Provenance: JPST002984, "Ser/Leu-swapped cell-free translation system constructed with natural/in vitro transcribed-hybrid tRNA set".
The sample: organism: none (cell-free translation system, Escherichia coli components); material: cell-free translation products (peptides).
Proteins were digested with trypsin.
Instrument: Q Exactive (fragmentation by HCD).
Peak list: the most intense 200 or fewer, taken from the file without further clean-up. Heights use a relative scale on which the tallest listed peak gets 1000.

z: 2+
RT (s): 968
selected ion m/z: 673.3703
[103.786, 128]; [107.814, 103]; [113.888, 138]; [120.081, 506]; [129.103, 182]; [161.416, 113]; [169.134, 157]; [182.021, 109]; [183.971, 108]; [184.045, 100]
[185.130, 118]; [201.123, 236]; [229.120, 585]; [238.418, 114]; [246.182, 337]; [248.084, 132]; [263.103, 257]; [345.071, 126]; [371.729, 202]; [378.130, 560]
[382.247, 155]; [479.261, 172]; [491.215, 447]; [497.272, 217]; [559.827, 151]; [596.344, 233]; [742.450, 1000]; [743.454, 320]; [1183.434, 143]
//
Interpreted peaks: 742.450: y7; 229.120: internal DL; 120.081: Imm-F; 491.215: b4; 246.182: y2; 743.454: y7 isotope; 263.103: b2; 201.123: internal DL-CO; 596.344: internal PVGKDV; 497.272: internal PVGKD; 371.729: y7++; 129.103: y1-H2O; 382.247: internal PVGK
Interpretation: FDLDLPVGKDVK (75%)
Neutral mass: 1344.726 Da